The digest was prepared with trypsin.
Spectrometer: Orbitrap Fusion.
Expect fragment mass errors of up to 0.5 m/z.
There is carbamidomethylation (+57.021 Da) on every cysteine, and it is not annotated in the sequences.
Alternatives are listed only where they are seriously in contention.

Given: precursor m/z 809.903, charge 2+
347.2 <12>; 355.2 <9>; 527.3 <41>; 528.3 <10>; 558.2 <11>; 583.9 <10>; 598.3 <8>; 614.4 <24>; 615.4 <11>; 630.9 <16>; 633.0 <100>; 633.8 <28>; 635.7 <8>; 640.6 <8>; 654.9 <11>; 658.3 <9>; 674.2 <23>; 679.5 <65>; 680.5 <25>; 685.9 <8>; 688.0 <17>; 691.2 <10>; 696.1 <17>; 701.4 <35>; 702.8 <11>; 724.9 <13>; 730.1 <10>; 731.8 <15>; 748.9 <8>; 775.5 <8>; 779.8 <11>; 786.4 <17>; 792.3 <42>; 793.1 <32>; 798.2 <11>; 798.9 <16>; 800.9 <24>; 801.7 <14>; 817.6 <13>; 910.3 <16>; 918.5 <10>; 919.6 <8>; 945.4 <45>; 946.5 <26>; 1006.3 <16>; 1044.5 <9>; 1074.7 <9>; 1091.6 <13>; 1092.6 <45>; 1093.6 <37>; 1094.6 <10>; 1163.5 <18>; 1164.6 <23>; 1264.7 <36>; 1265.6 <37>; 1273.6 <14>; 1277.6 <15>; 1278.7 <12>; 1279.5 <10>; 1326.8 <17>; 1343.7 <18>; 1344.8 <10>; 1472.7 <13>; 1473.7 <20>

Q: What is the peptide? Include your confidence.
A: DIINAFEDSGPLAEK
Probability correct: 99%

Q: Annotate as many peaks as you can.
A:
  347.2 y3
  614.4 y6
  701.4 y7
  945.4 y9
  1092.6 y10
  1163.5 y11
  1277.6 y12
  696.1 y13^2
  527.3 b5
  674.2 b6
  918.5 b8
  1343.7 b13
  1472.7 b14
  786.4 b7-NH3
  1044.5 b10-H2O
  800.9 p-H2O^2
  528.3 b5 13C
  615.4 y6 13C
  946.5 y9 13C
  1093.6 y10 13C
  1278.7 y12 13C
  1344.8 b13 13C